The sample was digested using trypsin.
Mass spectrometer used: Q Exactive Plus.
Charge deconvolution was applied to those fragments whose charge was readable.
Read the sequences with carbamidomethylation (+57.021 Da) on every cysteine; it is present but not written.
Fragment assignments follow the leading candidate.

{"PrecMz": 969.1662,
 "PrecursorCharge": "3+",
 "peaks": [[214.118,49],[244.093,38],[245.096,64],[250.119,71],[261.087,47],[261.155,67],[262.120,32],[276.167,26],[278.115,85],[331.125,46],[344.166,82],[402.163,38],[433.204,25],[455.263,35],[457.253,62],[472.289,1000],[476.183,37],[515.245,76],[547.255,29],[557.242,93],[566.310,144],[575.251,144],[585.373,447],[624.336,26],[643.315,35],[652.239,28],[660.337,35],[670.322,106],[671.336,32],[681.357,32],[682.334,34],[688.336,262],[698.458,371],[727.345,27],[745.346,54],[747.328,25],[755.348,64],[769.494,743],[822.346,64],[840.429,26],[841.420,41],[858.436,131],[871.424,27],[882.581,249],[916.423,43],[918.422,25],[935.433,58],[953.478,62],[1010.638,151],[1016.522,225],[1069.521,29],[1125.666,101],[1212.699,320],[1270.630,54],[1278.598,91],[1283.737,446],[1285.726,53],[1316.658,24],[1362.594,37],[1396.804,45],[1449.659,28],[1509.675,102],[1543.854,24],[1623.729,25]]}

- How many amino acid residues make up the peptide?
  Peptide length = 28 residues.

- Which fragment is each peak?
  276.167 y2 +TR
472.289 y4 +PV
585.373 y5 +L
698.458 y6 +L
769.494 y7 +A
882.581 y8 +L
1010.638 y9 +Q
1125.666 y10 +D
1212.699 y11 +S
1283.737 y12 +A
476.183 b5
575.251 b6 +V
688.336 b7 +I
858.436 b9 +GL
1362.594 b14
1509.675 b15 +F
455.263 y4-NH3
557.242 b6-H2O
624.336 b7-CH4SO
670.322 b7-H2O
681.357 b8-CH4SO
727.345 b8-H2O
840.429 b9-H2O
547.255 a6
660.337 a7
244.093 int EN
245.096 int PM(+15.99)
262.120 int NF
331.125 int SDQ
344.166 int PM(+15.99)V
402.163 int ASDQ
457.253 int PM(+15.99)VI

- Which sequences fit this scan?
  * SGSPM(+15.99)VIGLGM(+15.99)GENFIASDQLALLPVTR - 0.99

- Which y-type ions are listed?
  y2, y4, y5, y6, y7, y8, y9, y10, y11 and y12.